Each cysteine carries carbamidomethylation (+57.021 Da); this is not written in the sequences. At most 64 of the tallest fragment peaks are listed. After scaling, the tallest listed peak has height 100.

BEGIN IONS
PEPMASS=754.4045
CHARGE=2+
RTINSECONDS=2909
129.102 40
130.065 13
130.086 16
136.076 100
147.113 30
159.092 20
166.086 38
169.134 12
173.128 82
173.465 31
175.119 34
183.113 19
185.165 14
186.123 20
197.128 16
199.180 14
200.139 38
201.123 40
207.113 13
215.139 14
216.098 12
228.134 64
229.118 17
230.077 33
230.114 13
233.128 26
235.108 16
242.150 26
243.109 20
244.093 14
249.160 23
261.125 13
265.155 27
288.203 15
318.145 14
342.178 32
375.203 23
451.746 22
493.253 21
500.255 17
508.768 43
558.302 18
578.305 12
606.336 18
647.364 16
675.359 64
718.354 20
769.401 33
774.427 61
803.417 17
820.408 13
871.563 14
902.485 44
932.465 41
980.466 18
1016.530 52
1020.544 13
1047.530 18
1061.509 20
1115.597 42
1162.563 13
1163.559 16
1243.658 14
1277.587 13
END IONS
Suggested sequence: VPHGGGGIVQNVQVF
Assignment confidence: 0.99
Formula: C68H106N20O19
Calculated mass: 1506.7943 Da
Cleavages seen: 8 of 14
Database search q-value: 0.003
Termini: one end was not made by the enzyme
Order not fixed by the main ion series: V1-P2, H3-I8
Matched peaks:
mz,ion
166.086,y1
265.155,y2
197.128,b2
675.359,b8
774.427,b9
902.485,b10
451.746,b10^2
1016.530,b11
508.768,b11^2
1115.597,b12
558.302,b12^2
1243.658,b13
375.203,y3-18
500.255,b11-17^2
169.134,a2
647.364,a8
228.134,int(GGI)
342.178,int(VQN)

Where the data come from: Mouse cecal microbial communities were incubated anaerobically in diluted medium with inulin, either unlabeled or uniformly 13C-labeled, to trace substrate assimilation into proteins by proteomic stable isotope probing. Samples were taken over a 24-hour time course (0–24 h) with biological replicates and analysed by label-free metaproteomics. The peptides come from proteins digested with trypsin. Mass spectrometer: Orbitrap Fusion. Fragmentation method: HCD.